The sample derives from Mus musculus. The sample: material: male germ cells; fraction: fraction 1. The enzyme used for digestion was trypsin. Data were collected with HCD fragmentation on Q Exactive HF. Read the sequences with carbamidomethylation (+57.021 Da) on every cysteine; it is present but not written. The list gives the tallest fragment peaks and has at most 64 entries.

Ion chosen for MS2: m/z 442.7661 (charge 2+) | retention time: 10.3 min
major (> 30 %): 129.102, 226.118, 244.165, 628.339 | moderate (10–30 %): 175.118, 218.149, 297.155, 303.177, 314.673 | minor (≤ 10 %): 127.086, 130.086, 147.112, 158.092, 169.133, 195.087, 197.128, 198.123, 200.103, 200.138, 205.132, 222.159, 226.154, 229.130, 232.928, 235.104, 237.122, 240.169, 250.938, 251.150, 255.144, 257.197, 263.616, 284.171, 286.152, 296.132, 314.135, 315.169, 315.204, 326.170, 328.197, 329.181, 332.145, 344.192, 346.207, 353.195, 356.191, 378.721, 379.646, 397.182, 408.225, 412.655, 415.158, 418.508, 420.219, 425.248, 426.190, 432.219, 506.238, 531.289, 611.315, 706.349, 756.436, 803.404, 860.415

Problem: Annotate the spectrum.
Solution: {"y1-NH3": 158.092, "y1": 175.118, "b2-NH3": 240.169, "b2": 257.197, "y2-NH3": 286.152, "y2": 303.177, "y5^2": 314.673, "internal PVE": 326.170, "y6^2": 378.721, "y3": 432.219, "y4": 531.289, "y5-NH3": 611.315, "y5": 628.339, "y6": 756.436}

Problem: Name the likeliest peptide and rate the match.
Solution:
1. KKPVEQR | 0.99
Another precursor seems to contribute: HGHHGPGTQSASR, charge 3, m/z 443.54; its peaks: b2 195.087, b3 332.145, y4 420.219, y7 706.349, y8 803.404, y9 860.415